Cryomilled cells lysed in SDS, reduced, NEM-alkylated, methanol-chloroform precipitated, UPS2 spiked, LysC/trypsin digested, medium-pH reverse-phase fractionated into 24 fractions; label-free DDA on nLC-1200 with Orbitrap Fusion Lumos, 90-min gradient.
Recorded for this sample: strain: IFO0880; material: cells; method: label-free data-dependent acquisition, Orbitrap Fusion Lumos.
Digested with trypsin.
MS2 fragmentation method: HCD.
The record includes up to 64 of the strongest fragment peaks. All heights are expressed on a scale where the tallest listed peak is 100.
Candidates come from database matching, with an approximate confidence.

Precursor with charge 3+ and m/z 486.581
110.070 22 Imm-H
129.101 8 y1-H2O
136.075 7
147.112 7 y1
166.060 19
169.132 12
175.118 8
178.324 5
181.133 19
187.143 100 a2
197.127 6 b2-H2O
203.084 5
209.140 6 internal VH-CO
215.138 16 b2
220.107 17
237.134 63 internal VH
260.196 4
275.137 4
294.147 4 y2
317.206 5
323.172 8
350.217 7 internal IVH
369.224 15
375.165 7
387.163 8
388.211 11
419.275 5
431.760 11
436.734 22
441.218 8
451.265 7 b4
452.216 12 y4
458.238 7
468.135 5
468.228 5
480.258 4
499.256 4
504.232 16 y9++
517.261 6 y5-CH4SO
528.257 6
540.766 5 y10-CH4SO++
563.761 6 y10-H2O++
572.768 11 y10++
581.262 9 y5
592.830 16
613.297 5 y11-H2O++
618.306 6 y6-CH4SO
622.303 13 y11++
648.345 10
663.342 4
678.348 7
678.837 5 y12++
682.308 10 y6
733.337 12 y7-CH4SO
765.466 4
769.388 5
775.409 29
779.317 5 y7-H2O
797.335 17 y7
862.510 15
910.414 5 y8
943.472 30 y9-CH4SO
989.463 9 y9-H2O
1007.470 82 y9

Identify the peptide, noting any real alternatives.
TIVHPLN[Deamidated]TESAM[Oxidation]K (prob. 99%)

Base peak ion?
You are looking at a2 at m/z 187.143, which corresponds to the first 2 residues (TI), charge 1+, minus CO.

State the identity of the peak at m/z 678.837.
The peak at m/z 678.837 is assigned to y12++, which represents the last 12 residues (IVHPLNTESAMK), charge 2+.

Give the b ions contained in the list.
b2 and b4.

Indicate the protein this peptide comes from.
DNA mismatch repair protein MSH5 (Rt10032_c10g4342, A0A511KK81, Rhodotorula toruloides), residues 1019 to 1031; number of other genes with the same peptide: 1.